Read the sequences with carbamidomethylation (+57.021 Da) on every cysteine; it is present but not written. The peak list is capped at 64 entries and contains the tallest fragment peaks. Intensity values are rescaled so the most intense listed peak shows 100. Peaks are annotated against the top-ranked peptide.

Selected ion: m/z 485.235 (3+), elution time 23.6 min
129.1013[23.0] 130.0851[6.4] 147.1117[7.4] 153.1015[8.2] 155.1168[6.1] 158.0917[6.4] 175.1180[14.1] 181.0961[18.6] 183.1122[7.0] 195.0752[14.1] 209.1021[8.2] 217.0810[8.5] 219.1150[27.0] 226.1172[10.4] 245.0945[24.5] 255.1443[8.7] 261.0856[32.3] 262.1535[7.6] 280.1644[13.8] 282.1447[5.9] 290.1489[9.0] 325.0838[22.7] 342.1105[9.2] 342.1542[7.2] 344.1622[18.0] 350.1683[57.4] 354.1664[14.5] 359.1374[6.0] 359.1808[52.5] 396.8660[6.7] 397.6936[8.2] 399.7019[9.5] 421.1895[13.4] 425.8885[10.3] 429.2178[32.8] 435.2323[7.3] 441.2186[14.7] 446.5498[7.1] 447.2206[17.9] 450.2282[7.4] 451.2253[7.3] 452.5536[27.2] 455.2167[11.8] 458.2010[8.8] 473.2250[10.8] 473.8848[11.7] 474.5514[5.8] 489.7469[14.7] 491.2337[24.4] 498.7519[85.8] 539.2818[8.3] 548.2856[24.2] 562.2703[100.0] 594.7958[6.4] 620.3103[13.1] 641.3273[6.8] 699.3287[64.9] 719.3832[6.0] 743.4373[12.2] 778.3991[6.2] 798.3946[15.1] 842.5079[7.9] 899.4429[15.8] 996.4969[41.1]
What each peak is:
| m/z | ion |
|---|---|
| 175.1180 | y1 +R |
| 491.2337 | y3 +NW(ox) |
| 562.2703 | y4 +A |
| 699.3287 | y5 +H |
| 350.1683 | y5^2+ |
| 798.3946 | y6 +V |
| 399.7019 | y6^2+ |
| 899.4429 | y7 +T |
| 450.2282 | y7^2+ |
| 996.4969 | y8 +P |
| 498.7519 | y8^2+ |
| 548.2856 | y9^2+ +V |
| 447.2206 | y11^3+ +PM(ox) |
| 359.1374 | b3 +NPM(ox) |
| 458.2010 | b4 +V |
| 158.0917 | y1-17 |
| 359.1808 | y2-18 |
| 473.2250 | y3-18 |
| 441.2186 | y7-18^2+ |
| 489.7469 | y8-18^2+ |
| 539.2818 | y9-18^2+ |
| 195.0752 | b2-17 |
| 342.1105 | b3-17 |
| 209.1021 | HA internal |
| 245.0945 | PM(ox) internal |
| 344.1622 | PM(ox)V internal |
| 435.2323 | PTVH internal |
| 620.3103 | PTVHAN internal |
| 641.3273 | PM(ox)VPTV internal |
Proposed peptide: NPM(ox)VPTVHANW(ox)R
Estimated probability: 75%
Measured neutral mass: 1452.683 Da

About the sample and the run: The sample originates from Flavobacterium johnsoniae UW101. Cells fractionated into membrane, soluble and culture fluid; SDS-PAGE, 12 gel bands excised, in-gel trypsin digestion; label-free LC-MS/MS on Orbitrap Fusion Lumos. Conditions of this sample: strain: UW101; material: soluble fraction; extract: SDS-PAGE gel bands, trypsin digest. Proteins were subjected to digestion with trypsin. Tandem mass spectra were obtained on Orbitrap Fusion Lumos.